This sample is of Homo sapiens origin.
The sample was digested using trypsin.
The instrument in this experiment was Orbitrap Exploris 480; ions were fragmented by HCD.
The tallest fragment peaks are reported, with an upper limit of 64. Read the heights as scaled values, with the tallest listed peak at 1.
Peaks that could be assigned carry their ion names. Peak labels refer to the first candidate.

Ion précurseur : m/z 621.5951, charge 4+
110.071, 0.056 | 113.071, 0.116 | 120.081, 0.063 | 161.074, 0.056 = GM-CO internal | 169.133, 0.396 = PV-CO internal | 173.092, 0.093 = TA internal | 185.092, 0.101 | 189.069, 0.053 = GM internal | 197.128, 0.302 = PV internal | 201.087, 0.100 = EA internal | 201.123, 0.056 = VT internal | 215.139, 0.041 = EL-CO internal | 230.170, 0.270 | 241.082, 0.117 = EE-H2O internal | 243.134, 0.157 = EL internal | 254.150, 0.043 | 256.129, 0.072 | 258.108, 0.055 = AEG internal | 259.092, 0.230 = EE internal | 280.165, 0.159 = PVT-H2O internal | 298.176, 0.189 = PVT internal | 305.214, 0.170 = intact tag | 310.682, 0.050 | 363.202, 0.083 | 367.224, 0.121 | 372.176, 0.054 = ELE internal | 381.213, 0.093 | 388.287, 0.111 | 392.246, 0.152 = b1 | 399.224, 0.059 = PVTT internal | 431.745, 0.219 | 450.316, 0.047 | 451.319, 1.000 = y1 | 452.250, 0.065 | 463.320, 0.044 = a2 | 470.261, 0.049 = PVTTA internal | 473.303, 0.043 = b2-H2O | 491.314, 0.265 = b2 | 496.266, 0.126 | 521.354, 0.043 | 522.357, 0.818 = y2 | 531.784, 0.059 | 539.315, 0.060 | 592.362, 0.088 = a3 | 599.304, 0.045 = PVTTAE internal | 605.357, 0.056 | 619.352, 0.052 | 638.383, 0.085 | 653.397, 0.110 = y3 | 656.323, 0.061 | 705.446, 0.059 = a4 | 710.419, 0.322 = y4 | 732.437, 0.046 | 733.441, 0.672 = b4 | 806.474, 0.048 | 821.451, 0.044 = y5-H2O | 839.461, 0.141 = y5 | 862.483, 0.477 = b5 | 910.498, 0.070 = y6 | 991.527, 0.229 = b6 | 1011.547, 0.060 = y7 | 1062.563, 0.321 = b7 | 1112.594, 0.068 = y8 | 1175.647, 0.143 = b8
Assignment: (tmtpro)-SVELEEALPVTTAEGMAK(tmtpro)
Probability: 0.99
Close rivals: none found
Mods: a TMTpro tag on the N-terminus and a TMTpro tag on K18; Chemical formula: C96[13C]14H185N21[15N]4O36S; Monoisotopic mass: 2482.3486 Da; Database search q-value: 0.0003; Taxon: Homo sapiens; Measured neutral mass: 2482.351 Da; Residues the ladder does not order: E3-L4, P9-V10